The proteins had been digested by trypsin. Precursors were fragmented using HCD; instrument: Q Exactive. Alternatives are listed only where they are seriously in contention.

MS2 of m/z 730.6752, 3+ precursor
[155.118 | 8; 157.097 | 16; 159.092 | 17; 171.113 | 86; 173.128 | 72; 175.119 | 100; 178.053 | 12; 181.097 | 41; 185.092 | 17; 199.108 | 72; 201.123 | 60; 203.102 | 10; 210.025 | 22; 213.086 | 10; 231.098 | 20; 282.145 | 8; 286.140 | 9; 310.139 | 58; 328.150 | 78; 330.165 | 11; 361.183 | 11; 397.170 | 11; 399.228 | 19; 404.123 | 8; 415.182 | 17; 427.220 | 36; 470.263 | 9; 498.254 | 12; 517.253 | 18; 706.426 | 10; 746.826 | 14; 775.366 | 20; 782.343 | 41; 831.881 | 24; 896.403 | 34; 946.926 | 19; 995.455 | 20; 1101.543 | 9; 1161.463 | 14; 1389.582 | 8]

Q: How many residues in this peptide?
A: It contains 19 residues.

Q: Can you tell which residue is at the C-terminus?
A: Arginine, i.e. R.

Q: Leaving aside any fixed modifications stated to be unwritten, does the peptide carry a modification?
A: Yes, this peptide carries carbamidomethylation on C11.

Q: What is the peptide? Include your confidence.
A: ISPTEVANSIC(+57.02)QDEERADR
Conf.: secure, 99%
Other contenders: none

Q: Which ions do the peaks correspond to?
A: int SP-28 157.10; int VA 171.11; a2 173.13; y1 175.12; y3^2 181.10; int SP 185.09; int PT 199.11; b2 201.12; int TE-28 203.10; int TE-18 213.09; int TE 231.10; int SPT 286.14; int PTE-18 310.14; int PTE 328.15; int TEV 330.17; y3 361.18; b4 399.23; int C(+57.02)QD 404.12; int SPTE 415.18; int PTEV 427.22; int PTEVA 498.25; y12^2 746.83; y6 775.37; y13^2 782.34; y14^2 831.88; y15^2 896.40; y16^2 946.93; y17^2 995.46; y9-17 1161.46

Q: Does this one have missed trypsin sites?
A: The peptide has 1, after R16.

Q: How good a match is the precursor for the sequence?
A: The deviation from the calculated m/z of 730.6746 is +0.9 ppm.

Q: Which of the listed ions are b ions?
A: b2 and b4.

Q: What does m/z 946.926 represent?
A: The peak at m/z 946.926 comes from y16^2, that is, the last 16 residues (TEVANSICQDEERADR), charge 2+.